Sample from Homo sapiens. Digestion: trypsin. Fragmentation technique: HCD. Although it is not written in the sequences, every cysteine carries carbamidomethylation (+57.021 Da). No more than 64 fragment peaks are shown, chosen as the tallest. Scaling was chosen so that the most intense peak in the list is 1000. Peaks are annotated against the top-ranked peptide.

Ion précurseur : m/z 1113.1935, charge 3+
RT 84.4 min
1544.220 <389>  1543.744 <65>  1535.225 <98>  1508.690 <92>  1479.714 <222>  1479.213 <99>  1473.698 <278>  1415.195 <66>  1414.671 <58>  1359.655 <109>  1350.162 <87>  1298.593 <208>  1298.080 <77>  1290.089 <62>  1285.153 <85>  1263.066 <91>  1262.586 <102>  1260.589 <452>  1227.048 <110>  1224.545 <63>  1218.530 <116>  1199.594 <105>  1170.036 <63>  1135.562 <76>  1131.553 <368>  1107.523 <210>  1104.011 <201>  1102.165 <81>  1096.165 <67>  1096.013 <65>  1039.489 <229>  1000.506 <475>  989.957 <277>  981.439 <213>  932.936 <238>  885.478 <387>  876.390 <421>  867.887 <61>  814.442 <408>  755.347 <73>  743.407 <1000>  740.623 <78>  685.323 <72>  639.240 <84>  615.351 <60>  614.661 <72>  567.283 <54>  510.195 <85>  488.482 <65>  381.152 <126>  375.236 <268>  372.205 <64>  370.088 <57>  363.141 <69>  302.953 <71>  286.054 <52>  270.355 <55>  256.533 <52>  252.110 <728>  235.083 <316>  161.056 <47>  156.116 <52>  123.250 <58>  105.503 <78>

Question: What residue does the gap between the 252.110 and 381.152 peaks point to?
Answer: The step is 129.042; glutamate (E) has residue mass 129.043 and matches it.

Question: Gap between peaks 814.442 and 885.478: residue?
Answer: The peaks are 71.036 apart, matching alanine (A) with residue mass 71.037.

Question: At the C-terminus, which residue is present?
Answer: It is arginine (R).

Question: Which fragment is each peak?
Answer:
375.236  y3 +LSR
743.407  y7
372.205  y7++
814.442  y8 +A
885.478  y9 +A
1000.506  y10 +D
1131.553  y11 +M
1260.589  y12 +E
1359.655  y13 +V
1473.698  y14 +N
1135.562  y22++
1350.162  y26++
1414.671  y27++ +E
1479.213  y28++ +E
1543.744  y29++ +E
252.110  b2 +NH
381.152  b3 +E
510.195  b4 +E
639.240  b5 +E
1224.545  b10
1508.690  b13 +GQV
876.390  b16++ +GGE
932.936  b17++ +I
989.957  b18++ +N
1039.489  b19++ +V
1104.011  b20++ +E
1227.048  b22++ +MD
1298.080  b24++ +AA
1535.225  y29-NH3++
235.083  b2-NH3
363.141  b3-H2O
867.887  b16-NH3++
981.439  b18-NH3++
1218.530  b22-NH3++
1107.523  precursor-NH3+++
1298.593  b24++ iso1
1479.714  y28++ iso1

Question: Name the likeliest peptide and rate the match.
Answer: NHEEEMNALRGQVGGEINVEMDAAPGVDLSR
How sure: very strong

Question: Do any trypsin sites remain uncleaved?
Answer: 1; cleavage was missed after R10.

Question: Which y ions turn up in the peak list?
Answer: y3, y7, y8, y9, y10, y11, y12, y13, y14, y22, y26, y27, y28 and y29.

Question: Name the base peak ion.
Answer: The ion y7 accounts for m/z 743.407: the last 7 residues (PGVDLSR), charge 1+.